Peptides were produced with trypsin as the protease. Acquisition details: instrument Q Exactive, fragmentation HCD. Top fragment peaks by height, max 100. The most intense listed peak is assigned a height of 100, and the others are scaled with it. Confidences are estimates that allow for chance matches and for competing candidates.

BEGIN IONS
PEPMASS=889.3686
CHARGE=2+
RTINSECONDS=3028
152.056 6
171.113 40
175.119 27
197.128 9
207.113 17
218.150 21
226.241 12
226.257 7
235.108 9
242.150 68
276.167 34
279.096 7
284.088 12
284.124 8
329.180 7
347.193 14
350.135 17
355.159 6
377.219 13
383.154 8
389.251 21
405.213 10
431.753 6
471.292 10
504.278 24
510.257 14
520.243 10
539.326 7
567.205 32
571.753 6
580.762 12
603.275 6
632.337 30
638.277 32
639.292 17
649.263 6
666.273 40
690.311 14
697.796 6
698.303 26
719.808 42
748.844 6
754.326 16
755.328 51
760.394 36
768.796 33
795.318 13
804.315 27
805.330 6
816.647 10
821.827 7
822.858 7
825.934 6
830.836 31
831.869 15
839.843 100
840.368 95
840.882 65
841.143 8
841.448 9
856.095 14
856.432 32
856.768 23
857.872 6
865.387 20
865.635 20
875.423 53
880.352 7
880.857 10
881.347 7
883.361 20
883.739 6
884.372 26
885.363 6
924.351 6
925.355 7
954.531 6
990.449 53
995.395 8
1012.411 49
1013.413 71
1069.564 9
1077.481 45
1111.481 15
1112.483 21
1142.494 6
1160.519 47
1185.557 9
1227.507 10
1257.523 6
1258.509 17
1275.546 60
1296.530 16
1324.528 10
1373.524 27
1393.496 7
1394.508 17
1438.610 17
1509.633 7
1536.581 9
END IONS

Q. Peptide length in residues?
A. 15 residues in total.

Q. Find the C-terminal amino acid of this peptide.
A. Arginine (R).

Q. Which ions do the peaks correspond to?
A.
- y1, 175.119
- y2, 276.167
- y3, 389.251
- y4, 504.278
- y5, 632.337
- y6, 760.394
- y7, 875.423
- y8, 990.449
- y9, 1077.481
- y11, 1373.524
- y12, 1536.581
- y12²⁺, 768.796
- y13²⁺, 804.315
- b2, 171.113
- b3, 242.150
- b4, 405.213
- b5, 520.243
- y10-H3PO4, 1160.519
- y10-H3PO4²⁺, 580.762
- y11-H3PO4, 1275.546
- y11-H3PO4²⁺, 638.277
- y12-H3PO4, 1438.610
- y12-H3PO4²⁺, 719.808
- y13-H3PO4, 1509.633
- y13-H3PO4²⁺, 755.328
- b6-H3PO4, 603.275
- b7-H3PO4, 690.311
- b8-H3PO4, 805.330
- a4, 377.219
- p-NH3²⁺, 880.857
- AY-CO internal, 207.113
- AY internal, 235.108
- YD internal, 279.096
- AYD internal, 350.135

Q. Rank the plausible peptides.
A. GLAYDT[+79.9663]SDDQQDITR - 0.95

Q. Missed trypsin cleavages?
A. It has none.

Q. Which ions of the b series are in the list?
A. b2, b3, b4 and b5.

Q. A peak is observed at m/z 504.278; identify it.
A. m/z 504.278 = y4; the last 4 residues (DITR), charge 1+.